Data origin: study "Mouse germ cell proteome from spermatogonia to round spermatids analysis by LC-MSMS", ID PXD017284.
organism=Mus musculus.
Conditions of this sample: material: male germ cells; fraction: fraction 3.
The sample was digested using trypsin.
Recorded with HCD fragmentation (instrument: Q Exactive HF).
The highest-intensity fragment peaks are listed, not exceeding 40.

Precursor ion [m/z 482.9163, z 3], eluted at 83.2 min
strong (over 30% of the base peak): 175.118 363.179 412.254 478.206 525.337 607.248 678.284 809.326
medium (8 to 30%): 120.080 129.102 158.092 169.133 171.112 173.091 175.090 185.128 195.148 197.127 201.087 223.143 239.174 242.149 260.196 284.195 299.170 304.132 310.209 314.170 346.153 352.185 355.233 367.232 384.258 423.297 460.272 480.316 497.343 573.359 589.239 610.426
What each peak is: 175.118 is y1, 363.179 is y3, 478.206 is y4, 607.248 is y5, 678.284 is y6, 809.326 is y7, 171.112 is b2, 284.195 is b3, 525.337 is b6, 158.092 is y1-NH3, 346.153 is y3-NH3, 589.239 is y5-H2O, 497.343 is a6, 173.091 is internal-AE-CO, 185.128 is internal-AL, 201.087 is internal-AE, 242.149 is internal-LGA, 355.233 is internal-LLGA
Shortlist:
  LGLLGALMAEDGMR, 0.99
PTMs: none; Chemical formula: C61H107N17O19S2; Monoisotopic mass: 1445.7371 Da; Mass error: -6.9 ppm; Share of listed intensity explained: 63%; Bond coverage: 9 of 13; Species: Mus musculus; Neutral mass: 1445.727 Da